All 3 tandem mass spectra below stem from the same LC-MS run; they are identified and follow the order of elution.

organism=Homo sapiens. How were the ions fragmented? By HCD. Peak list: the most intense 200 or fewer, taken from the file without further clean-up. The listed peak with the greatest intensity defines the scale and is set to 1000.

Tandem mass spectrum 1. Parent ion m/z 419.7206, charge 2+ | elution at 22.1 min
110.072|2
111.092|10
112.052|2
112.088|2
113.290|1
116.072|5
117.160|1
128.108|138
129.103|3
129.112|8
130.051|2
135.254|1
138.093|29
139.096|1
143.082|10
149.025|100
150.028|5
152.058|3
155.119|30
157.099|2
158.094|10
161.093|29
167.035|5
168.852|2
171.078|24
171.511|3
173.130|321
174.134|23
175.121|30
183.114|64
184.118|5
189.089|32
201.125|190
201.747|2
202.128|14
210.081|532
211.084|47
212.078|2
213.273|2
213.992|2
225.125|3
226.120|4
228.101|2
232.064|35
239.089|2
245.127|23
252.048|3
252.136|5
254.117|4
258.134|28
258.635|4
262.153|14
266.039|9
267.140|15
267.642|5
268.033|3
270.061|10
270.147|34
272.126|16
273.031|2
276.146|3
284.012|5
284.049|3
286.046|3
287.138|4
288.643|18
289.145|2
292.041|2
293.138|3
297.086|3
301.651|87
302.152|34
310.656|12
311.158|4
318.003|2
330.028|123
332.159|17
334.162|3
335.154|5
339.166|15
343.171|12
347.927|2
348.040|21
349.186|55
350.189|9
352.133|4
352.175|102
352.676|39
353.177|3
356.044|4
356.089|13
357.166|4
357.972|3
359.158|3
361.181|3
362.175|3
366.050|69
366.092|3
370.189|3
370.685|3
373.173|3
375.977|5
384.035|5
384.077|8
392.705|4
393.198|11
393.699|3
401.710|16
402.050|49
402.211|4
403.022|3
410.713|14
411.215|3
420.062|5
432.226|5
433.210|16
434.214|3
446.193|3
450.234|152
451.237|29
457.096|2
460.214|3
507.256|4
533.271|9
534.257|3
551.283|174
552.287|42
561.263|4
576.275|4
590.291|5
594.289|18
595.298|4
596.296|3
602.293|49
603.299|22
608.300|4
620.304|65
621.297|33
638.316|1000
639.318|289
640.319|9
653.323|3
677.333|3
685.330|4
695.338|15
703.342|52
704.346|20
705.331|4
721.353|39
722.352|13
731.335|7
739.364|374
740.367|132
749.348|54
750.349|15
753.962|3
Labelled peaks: 175.121 y1, 262.153 y2, 349.186 y3, 450.234 y4, 551.283 y5, 276.146 y5(2+), 638.316 y6, 739.364 y7, 370.189 y7(2+), 201.125 b2, 158.094 y1-NH3, 245.127 y2-NH3, 332.159 y3-NH3, 432.226 y4-H2O, 433.210 y4-NH3, 533.271 y5-H2O, 534.257 y5-NH3, 267.140 y5-H2O(2+), 620.304 y6-H2O, 310.656 y6-H2O(2+), 721.353 y7-H2O, 361.181 y7-H2O(2+), 183.114 b2-H2O, 270.147 b3-H2O, 173.130 a2, 410.713 p-H2O(2+), 161.093 TS-CO internal, 171.078 TS-H2O internal, 189.089 TS internal, 112.088 imm R-NH3, 174.134 a2 M+1, 184.118 b2-H2O M+1, 202.128 b2 M+1, 267.642 y5-H2O(2+) M+1, 311.158 y6-H2O(2+) M+1, 350.189 y3 M+1, 411.215 p-H2O(2+) M+1, 434.214 y4-NH3 M+1, 451.237 y4 M+1, 552.287 y5 M+1, 639.318 y6 M+1, 640.319 y6 M+2, 722.352 y7-H2O M+1, 740.367 y7 M+1
Peptide: VTSTTSSR
Chance of being right: 0.99
Elemental formula: C32H59N11O15; Monoisotopic mass: 837.4192 Da; Error: +8.9 ppm; Intensity explained: 61%; Bond coverage: 7 of 7; Species: Homo sapiens

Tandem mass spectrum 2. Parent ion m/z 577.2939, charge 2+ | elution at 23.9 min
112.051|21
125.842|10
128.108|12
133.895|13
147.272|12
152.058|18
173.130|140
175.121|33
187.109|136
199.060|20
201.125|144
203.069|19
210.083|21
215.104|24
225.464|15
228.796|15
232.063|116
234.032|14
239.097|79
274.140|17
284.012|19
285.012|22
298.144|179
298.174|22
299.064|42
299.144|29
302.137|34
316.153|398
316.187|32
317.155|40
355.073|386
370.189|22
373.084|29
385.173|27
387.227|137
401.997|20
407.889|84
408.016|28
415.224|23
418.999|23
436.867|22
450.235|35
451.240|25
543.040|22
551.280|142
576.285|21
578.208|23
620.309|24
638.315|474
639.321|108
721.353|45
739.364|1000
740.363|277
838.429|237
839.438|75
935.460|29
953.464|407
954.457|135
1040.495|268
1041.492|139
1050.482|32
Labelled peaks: 175.121 y1, 450.235 y4, 551.280 y5, 638.315 y6, 739.364 y7, 370.189 y7(2+), 838.429 y8, 953.464 y9, 1040.495 y10, 201.125 b2, 316.153 b3, 415.224 b4, 620.309 y6-H2O, 721.353 y7-H2O, 935.460 y9-H2O, 298.144 b3-H2O, 173.130 a2, 387.227 a4, 187.109 DV-CO internal, 203.069 SD internal, 215.104 DV internal, 302.137 SDV internal, 299.144 b3-H2O M+1, 317.155 b3 M+1, 639.321 y6 M+1, 740.363 y7 M+1, 839.438 y8 M+1, 1041.492 y10 M+1
Peptide: LSDVTSTTSSR
Chance of being right: 0.99
Elemental formula: C45H80N14O21; Monoisotopic mass: 1152.5622 Da; Error: +9.5 ppm; Intensity explained: 77%; Bond coverage: 8 of 10; Species: Homo sapiens

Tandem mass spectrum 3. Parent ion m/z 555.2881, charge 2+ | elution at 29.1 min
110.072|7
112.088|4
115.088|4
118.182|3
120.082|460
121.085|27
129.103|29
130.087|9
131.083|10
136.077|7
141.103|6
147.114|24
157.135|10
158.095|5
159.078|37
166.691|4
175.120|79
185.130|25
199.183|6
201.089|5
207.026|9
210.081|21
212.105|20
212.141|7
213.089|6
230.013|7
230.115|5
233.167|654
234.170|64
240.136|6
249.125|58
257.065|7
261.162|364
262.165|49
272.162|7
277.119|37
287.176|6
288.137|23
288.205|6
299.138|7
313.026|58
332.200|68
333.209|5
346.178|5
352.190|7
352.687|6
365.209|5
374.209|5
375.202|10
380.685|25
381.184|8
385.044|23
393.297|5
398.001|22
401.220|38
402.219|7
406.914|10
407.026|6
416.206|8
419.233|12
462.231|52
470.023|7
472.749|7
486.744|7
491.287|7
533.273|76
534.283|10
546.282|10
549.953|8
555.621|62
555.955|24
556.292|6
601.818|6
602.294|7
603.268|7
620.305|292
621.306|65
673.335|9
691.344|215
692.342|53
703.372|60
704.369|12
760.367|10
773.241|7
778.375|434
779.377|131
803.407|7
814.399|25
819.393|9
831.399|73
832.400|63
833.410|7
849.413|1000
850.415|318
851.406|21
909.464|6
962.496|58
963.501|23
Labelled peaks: 175.120 y1, 375.202 y3, 462.231 y4, 533.273 y5, 620.305 y6, 691.344 y7, 346.178 y7(2+), 778.375 y8, 849.413 y9, 962.496 y10, 261.162 b2, 332.200 b3, 419.233 b4, 158.095 y1-NH3, 602.294 y6-H2O, 673.335 y7-H2O, 760.367 y8-H2O, 380.685 y8-H2O(2+), 831.399 y9-H2O, 416.206 y9-H2O(2+), 472.749 y10-H2O(2+), 401.220 b4-H2O, 233.167 a2, 546.282 p-H2O(2+), 131.083 AS-CO internal, 157.135 LA-CO internal, 159.078 AS internal, 185.130 LA internal, 201.089 AE internal, 212.105 ASA-H2O internal, 230.115 ASA internal, 272.162 LAS internal, 112.088 imm R-NH3, 120.082 imm F, 121.085 imm F M+1, 234.170 a2 M+1, 262.165 b2 M+1, 381.184 y8-H2O(2+) M+1, 621.306 y6 M+1, 692.342 y7 M+1, 779.377 y8 M+1, 832.400 y9-H2O M+1, 833.410 y9-H2O M+2, 850.415 y9 M+1, 963.501 y10 M+1
Peptide: FLASASASAER
Chance of being right: 0.99
Elemental formula: C47H76N14O17; Monoisotopic mass: 1108.5513 Da; Error: +9.3 ppm; Intensity explained: 87%; Bond coverage: 9 of 10; Species: Homo sapiens